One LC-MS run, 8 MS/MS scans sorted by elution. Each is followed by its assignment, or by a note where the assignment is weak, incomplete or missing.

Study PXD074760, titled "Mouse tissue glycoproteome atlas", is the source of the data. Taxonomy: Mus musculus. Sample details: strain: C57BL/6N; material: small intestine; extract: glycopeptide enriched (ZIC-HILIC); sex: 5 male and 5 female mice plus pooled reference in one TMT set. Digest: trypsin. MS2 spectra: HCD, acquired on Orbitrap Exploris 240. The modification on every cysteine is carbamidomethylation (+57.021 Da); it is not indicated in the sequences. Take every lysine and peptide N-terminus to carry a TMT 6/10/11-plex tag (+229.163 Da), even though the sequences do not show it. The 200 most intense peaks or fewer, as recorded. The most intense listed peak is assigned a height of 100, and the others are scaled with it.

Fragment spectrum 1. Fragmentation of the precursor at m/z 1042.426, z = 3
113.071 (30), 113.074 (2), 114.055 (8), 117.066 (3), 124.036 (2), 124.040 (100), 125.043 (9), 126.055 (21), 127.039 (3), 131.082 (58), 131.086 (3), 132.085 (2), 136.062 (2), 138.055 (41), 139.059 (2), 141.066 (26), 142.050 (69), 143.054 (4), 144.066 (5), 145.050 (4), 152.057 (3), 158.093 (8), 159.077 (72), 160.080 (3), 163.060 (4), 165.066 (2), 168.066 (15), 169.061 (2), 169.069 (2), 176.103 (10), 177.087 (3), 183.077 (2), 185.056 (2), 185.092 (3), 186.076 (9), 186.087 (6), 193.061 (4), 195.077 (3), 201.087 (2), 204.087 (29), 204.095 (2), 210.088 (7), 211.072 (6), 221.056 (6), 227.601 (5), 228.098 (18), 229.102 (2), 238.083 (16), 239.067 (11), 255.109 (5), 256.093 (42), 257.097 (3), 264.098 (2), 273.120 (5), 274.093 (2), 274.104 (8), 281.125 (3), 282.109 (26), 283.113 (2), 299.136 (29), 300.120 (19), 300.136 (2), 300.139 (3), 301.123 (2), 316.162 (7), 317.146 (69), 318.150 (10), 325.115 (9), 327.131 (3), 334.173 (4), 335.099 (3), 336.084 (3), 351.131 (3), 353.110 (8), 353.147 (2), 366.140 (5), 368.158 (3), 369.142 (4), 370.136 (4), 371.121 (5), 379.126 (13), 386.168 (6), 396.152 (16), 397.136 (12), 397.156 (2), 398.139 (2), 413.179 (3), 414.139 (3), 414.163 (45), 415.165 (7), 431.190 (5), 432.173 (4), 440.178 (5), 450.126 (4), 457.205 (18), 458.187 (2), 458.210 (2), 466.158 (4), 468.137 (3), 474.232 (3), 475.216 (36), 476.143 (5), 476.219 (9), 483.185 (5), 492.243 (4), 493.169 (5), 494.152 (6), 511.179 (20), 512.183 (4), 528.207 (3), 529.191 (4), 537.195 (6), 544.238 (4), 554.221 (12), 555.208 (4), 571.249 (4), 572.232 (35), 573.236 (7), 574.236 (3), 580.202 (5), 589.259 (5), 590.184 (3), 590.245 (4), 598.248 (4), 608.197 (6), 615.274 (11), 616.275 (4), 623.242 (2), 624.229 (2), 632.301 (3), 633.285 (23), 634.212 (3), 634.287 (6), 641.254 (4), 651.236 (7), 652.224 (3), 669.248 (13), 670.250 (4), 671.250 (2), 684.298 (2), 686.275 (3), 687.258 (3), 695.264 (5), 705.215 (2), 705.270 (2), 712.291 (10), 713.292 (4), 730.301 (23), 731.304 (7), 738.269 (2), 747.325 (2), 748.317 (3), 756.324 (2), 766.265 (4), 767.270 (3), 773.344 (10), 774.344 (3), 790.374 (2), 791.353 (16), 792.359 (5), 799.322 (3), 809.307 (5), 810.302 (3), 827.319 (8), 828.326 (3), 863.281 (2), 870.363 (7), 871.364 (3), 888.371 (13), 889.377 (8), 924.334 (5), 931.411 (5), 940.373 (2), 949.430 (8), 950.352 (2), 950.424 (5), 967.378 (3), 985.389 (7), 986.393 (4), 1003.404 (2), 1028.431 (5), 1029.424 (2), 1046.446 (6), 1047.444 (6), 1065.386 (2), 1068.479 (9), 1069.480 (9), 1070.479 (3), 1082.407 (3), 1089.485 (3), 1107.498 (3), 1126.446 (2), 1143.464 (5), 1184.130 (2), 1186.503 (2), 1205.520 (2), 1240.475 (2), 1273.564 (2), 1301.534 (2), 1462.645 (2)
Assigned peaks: none
Best hit: unknown

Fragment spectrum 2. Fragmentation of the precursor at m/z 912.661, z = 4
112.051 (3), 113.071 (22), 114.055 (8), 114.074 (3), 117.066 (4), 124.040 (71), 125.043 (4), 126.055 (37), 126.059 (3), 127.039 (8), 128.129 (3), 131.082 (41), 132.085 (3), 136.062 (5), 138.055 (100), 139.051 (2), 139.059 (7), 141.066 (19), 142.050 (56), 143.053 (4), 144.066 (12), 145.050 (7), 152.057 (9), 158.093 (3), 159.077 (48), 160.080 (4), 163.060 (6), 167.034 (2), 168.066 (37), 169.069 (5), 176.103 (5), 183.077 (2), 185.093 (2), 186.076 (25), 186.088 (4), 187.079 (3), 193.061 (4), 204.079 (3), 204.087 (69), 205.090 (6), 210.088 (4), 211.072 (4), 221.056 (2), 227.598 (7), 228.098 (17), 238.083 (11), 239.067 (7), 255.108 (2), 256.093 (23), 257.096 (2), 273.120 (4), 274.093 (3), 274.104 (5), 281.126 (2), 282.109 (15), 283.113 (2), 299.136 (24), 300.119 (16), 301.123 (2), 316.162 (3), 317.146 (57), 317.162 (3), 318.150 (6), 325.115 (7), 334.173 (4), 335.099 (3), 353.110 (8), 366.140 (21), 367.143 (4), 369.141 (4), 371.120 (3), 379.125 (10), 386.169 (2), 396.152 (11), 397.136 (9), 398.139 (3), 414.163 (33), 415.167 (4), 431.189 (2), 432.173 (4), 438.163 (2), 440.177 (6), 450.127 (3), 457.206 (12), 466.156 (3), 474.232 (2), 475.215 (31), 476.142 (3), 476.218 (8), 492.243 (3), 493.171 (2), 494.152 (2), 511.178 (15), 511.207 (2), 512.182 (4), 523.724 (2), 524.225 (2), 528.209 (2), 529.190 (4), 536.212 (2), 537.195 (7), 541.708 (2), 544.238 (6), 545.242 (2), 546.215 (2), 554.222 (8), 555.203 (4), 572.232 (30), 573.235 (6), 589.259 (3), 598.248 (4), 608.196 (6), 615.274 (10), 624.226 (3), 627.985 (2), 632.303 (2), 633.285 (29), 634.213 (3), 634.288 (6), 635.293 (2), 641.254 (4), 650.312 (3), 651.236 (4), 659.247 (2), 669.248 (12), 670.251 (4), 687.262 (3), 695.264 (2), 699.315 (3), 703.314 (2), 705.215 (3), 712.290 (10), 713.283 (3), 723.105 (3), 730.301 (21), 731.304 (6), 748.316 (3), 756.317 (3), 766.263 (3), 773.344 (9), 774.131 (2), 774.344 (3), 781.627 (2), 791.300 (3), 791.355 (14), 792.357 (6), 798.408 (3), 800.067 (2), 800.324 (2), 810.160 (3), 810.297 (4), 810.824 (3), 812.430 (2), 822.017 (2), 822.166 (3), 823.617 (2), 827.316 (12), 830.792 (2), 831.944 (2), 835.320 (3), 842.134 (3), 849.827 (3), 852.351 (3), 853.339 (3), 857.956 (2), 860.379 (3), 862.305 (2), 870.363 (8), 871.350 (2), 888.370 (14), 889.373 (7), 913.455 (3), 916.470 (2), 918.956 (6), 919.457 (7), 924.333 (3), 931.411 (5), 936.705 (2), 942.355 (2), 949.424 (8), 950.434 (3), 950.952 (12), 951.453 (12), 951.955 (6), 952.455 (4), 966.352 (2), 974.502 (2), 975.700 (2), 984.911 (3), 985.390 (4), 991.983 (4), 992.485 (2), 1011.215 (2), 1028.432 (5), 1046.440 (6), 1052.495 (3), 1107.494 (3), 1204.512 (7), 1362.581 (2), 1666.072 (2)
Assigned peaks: none
Best hit: no peptide assigned

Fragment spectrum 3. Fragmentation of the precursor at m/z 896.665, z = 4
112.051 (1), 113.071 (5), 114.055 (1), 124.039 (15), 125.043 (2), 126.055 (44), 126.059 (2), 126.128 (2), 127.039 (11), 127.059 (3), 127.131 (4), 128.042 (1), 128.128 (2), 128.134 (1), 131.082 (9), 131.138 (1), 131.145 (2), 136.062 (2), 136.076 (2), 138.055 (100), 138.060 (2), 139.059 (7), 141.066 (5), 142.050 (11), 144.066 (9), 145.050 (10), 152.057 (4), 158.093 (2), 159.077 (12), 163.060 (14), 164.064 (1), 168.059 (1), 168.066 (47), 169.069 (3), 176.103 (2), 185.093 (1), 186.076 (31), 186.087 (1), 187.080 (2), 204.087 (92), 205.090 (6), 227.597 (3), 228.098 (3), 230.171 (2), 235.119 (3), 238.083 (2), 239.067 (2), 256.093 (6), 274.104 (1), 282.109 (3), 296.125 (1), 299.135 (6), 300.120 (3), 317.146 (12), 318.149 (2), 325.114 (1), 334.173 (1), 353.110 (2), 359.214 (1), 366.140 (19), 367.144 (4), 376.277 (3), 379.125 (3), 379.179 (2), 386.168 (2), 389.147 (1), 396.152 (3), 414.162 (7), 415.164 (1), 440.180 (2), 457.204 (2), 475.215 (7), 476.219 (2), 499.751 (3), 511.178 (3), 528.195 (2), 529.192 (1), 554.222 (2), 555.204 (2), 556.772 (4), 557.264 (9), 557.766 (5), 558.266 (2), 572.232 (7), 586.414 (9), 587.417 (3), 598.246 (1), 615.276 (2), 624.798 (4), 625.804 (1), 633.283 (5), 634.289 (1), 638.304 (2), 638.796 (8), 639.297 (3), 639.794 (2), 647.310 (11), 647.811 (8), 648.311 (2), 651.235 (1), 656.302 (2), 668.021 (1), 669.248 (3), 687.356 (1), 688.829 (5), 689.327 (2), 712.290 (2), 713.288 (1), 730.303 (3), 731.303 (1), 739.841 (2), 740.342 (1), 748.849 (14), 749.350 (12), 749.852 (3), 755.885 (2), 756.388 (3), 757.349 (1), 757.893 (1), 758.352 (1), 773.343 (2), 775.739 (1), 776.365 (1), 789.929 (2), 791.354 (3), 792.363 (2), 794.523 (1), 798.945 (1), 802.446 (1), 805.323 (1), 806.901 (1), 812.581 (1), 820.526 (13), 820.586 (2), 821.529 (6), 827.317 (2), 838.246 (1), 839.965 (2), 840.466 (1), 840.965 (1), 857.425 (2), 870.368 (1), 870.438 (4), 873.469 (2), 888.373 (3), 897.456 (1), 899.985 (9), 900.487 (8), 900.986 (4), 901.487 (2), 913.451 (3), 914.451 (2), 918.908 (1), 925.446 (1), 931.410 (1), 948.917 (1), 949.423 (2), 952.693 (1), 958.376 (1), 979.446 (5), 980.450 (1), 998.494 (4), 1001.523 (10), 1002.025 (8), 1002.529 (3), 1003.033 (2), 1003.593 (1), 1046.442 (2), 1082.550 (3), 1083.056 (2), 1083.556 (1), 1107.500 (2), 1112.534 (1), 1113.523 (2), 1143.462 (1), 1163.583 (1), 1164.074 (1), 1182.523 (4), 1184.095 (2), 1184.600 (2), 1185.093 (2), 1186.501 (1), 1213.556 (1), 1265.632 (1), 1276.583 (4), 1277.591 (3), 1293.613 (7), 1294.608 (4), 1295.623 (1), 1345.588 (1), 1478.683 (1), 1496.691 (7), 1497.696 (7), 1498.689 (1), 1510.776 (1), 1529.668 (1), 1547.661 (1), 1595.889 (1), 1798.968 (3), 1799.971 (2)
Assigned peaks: none
Best hit: unidentified

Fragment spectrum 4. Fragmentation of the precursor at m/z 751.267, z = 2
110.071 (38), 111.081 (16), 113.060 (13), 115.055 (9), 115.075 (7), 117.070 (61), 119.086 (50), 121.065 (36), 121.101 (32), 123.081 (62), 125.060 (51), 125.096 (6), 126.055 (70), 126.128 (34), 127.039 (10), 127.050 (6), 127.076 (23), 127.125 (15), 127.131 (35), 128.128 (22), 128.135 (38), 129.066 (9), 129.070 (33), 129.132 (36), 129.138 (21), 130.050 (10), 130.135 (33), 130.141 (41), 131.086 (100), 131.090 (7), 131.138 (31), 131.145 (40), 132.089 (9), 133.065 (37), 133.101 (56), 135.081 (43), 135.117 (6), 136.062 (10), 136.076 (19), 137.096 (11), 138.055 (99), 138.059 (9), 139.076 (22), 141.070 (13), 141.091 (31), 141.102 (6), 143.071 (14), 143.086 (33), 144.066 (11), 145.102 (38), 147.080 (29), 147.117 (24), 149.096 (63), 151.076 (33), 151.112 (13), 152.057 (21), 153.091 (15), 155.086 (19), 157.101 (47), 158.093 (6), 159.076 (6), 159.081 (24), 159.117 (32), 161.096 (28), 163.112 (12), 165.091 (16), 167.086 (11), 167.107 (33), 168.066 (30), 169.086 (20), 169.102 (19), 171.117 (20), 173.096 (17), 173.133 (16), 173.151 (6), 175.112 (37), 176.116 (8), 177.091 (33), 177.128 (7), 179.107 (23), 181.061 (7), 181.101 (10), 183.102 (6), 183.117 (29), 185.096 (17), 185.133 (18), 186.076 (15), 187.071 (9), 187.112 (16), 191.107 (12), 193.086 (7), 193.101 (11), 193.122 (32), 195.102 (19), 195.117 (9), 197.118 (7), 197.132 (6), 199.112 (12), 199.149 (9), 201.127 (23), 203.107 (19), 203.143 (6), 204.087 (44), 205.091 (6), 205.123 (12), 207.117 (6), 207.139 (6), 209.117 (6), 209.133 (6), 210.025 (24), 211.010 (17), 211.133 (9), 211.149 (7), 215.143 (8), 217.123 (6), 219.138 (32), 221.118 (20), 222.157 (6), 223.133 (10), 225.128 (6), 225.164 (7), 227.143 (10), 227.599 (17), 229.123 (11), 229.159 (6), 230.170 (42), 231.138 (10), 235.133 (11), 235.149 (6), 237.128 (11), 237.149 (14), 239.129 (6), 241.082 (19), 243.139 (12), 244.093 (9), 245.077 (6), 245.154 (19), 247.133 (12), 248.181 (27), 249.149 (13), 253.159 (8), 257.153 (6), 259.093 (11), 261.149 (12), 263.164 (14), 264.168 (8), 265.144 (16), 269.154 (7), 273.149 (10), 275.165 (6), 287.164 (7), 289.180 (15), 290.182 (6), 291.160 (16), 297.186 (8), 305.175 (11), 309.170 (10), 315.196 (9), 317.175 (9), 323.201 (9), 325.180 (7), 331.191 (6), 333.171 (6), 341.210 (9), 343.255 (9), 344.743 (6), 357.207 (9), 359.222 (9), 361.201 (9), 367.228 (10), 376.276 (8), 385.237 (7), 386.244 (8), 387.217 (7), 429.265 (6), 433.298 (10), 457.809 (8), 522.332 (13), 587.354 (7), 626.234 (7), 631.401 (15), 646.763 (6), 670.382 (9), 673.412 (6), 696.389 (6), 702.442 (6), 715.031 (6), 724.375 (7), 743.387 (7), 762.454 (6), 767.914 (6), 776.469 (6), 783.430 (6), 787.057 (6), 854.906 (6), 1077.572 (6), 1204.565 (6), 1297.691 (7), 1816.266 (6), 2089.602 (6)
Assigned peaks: none
Best hit: not identified

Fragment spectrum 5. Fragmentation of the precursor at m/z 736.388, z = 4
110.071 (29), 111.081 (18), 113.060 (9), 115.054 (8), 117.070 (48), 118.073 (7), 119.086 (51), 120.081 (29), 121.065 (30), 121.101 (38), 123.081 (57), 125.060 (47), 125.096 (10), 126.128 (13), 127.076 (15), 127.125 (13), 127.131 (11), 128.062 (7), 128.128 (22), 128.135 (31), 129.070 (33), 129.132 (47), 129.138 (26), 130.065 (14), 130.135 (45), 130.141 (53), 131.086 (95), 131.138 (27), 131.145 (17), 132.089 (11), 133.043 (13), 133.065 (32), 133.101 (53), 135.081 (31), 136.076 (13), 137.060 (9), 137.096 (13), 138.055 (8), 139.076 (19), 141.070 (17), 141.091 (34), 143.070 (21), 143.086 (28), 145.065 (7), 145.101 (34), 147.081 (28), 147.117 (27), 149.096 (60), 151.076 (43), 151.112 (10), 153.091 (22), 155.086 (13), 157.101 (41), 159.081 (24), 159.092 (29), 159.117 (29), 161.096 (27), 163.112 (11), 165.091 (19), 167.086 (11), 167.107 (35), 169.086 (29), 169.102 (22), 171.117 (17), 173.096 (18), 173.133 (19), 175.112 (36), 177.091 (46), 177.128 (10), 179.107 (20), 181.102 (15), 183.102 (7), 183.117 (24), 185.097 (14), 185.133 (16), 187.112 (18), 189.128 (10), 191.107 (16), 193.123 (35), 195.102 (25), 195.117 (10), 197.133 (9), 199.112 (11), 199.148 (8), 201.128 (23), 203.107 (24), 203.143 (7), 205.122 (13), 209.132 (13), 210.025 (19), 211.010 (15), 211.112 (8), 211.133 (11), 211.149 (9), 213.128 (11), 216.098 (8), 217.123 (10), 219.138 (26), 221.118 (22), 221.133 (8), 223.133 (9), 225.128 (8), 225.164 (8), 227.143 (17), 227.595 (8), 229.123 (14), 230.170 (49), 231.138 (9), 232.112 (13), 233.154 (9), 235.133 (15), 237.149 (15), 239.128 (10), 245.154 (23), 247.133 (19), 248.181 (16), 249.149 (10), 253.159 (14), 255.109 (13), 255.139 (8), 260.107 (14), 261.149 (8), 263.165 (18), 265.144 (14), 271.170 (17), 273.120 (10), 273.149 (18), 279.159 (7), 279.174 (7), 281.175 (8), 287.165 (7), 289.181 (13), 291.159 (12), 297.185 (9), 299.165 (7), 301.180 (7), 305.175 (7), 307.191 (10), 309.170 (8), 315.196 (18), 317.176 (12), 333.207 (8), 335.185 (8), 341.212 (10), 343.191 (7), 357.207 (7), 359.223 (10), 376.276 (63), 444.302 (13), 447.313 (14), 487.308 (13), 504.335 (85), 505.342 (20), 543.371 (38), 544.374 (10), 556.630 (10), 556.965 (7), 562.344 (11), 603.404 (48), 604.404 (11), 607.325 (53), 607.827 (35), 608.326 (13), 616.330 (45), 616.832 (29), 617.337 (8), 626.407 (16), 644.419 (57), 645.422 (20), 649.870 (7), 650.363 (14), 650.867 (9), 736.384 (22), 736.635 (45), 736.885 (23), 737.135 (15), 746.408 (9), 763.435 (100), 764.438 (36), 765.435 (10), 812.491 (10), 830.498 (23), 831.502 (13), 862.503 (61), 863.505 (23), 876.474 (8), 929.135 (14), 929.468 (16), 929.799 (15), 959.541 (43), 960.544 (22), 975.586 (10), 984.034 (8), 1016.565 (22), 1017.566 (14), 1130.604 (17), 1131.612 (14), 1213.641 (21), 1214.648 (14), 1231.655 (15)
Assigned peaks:
- 376.276: y1 +K
- 562.344: y3 +AD
- 1130.604: b9
- 1231.655: b10 +T
- 237.149: y2-H2O^2
- 1213.641: b10-H2O
- 736.384: p^4
- 133.043: immonium C(cam)
- 136.076: immonium Y
- 159.092: immonium W
- 230.170: intact tag
- 126.128: reporter
- 127.125: reporter
- 127.131: reporter
- 128.128: reporter
- 128.135: reporter
- 129.132: reporter
- 129.138: reporter
- 130.135: reporter
- 130.141: reporter
- 131.138: reporter
- 131.145: reporter
- 736.635: p^4+i
- 736.885: p^4+2i
- 737.135: p^4+3i
- 1131.612: b9+i
- 1214.648: b10-H2O+i
Best hit: GGSWVVLDSTINPLCIEM[Oxidation]YADK [30%]
Likely interfering peptide: TLVTWEGNTLVCVQK, 3+, precursor 736.09. Ions: b2 444.302, y2 504.335, b3 543.371, y3 603.404, b4 644.419, y4 763.435, b5 830.498, y5 862.503, b6 959.541, y6 975.586, b7 1016.565

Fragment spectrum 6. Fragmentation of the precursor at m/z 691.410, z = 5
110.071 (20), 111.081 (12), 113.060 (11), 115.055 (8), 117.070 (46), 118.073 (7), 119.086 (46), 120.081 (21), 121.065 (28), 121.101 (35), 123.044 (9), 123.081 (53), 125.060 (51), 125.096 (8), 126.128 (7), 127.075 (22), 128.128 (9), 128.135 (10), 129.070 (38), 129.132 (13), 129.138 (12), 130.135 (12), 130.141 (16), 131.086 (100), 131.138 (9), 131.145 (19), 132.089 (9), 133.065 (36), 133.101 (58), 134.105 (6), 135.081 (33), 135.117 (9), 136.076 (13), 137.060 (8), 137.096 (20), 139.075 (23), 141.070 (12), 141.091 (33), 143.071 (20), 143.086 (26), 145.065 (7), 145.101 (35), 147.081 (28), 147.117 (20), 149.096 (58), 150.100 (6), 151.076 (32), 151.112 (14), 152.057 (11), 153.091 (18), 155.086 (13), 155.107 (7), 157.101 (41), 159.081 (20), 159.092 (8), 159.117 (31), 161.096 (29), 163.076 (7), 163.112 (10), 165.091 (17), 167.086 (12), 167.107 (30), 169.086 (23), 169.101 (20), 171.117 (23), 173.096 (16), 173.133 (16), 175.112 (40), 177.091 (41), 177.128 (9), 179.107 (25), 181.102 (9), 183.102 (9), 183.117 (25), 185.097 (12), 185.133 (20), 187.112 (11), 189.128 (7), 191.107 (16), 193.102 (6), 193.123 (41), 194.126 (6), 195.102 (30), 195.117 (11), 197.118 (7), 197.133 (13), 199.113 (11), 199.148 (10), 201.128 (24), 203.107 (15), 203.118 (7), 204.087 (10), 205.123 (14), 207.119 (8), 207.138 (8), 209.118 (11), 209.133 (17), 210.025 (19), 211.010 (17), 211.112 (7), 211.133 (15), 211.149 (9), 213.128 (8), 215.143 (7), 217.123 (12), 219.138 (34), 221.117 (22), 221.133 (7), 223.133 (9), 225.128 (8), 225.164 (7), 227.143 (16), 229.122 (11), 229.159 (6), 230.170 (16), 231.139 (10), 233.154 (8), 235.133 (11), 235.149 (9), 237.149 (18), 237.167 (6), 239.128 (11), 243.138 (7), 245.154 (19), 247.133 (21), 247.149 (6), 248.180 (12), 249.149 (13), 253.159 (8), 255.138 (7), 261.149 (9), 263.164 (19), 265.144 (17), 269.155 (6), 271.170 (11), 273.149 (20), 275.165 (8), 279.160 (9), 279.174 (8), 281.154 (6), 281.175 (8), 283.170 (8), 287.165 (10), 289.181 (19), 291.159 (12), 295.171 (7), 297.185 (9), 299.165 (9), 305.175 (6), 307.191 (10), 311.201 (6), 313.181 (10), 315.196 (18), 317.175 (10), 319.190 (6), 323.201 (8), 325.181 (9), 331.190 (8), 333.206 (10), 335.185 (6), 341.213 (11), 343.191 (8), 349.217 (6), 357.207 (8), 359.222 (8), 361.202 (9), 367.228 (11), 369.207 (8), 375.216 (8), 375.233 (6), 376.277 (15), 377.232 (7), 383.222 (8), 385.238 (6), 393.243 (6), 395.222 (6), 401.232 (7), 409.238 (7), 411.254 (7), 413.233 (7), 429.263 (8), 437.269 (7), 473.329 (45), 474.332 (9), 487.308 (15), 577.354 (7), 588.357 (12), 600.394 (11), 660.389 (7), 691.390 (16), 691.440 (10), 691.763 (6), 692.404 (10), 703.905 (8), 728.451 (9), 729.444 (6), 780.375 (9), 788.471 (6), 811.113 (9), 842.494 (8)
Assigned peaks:
- 376.277: y1 +K
- 473.329: y2 +P
- 237.167: y2^2
- 588.357: y3 +D
- 788.471: y5 +TV
- 487.308: b3 +TGV
- 600.394: b4 +L
- 728.451: b5 +Q
- 842.494: b7 +GG
- 230.170: intact tag
- 126.128: reporter
- 128.128: reporter
- 128.135: reporter
- 129.132: reporter
- 129.138: reporter
- 130.135: reporter
- 130.141: reporter
- 131.138: reporter
- 131.145: reporter
- 474.332: y2+i
Best hit: TGVLQGGPESEVEIVKGSQVLVTVDPK [60%]

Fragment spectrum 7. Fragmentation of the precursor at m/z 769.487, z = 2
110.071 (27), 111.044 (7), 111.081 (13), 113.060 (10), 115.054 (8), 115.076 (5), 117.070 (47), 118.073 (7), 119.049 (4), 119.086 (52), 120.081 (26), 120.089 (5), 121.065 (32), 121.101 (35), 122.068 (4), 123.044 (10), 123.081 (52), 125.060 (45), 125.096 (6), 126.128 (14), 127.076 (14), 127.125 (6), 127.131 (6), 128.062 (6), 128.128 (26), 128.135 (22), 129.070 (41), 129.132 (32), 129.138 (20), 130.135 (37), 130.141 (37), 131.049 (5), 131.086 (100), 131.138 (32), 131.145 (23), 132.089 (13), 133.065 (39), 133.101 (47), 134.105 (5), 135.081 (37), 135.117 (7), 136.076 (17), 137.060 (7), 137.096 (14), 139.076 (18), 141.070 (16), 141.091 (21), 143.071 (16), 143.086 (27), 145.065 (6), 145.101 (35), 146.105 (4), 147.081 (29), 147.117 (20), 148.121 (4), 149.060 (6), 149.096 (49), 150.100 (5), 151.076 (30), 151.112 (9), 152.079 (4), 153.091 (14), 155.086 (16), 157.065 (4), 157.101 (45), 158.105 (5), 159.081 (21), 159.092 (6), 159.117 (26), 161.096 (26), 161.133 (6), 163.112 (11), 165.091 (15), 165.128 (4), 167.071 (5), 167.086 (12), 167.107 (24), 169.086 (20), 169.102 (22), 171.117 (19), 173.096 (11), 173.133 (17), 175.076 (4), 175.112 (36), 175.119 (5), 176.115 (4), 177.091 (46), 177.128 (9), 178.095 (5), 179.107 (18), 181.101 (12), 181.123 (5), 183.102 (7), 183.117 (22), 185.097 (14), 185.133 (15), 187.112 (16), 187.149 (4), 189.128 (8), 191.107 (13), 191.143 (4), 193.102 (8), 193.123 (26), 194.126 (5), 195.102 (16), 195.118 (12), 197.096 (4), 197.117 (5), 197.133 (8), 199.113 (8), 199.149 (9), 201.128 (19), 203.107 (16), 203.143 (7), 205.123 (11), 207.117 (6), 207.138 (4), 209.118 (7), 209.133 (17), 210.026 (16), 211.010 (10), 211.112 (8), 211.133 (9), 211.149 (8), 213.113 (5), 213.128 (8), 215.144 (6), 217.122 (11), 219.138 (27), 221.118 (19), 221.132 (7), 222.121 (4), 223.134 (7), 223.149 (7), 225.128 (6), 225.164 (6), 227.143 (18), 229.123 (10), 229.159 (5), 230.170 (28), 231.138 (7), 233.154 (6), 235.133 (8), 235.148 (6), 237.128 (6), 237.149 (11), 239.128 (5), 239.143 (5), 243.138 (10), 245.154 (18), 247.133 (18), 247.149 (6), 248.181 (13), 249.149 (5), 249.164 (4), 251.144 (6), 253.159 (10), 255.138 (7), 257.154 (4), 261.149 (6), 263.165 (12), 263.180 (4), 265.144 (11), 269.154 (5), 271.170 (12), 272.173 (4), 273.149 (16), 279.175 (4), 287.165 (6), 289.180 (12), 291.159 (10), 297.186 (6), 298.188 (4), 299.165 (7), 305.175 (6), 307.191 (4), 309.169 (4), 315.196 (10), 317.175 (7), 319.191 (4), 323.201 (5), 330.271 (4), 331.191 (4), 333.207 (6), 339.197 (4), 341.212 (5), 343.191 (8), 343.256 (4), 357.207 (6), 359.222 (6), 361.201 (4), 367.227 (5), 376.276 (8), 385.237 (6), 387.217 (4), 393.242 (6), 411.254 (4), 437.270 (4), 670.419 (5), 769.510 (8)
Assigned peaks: none
Best hit: no reliable match

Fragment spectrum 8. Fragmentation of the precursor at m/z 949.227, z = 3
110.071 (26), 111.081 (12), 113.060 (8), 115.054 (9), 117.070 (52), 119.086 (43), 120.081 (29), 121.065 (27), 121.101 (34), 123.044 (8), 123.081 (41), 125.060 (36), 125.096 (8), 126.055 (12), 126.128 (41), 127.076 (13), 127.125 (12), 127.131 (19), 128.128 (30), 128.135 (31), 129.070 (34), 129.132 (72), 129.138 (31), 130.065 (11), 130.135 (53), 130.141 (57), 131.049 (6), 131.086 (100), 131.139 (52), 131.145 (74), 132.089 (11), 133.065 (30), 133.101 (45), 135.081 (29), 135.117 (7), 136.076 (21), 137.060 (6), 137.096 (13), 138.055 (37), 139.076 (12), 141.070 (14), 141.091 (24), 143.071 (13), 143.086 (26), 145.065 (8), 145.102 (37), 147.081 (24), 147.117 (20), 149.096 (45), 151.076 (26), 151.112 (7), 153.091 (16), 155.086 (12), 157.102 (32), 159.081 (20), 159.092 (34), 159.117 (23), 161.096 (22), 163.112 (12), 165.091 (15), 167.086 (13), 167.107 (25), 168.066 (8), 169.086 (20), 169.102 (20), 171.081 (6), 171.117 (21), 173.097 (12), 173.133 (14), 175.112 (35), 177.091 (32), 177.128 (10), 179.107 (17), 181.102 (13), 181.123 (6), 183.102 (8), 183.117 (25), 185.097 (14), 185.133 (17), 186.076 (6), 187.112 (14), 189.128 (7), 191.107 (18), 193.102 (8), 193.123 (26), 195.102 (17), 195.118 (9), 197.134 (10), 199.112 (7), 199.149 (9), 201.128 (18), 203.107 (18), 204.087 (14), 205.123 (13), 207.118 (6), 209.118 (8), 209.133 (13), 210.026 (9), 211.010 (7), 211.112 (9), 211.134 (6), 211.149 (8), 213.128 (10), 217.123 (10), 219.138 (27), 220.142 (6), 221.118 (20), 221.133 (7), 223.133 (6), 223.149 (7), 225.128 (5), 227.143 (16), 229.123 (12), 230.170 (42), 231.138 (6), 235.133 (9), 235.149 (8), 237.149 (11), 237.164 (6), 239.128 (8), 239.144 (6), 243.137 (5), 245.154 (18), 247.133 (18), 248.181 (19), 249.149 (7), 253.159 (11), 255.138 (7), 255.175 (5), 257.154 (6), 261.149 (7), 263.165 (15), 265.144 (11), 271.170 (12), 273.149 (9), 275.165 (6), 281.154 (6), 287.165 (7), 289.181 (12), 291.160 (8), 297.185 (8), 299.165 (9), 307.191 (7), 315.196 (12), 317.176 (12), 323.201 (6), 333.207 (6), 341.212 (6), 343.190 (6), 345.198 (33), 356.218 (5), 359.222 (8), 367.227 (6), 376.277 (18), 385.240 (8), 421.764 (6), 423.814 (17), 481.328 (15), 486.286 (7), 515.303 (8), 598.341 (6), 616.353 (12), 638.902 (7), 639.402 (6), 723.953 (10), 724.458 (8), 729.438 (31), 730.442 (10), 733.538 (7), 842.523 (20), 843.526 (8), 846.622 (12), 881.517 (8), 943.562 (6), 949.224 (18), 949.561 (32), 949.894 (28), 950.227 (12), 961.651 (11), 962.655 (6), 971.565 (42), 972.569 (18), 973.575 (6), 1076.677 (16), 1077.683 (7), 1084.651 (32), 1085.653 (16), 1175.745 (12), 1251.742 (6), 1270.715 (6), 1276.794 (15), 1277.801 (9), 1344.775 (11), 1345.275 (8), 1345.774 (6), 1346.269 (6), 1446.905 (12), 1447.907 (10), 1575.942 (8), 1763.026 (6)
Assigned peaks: none
Best hit: no reliable match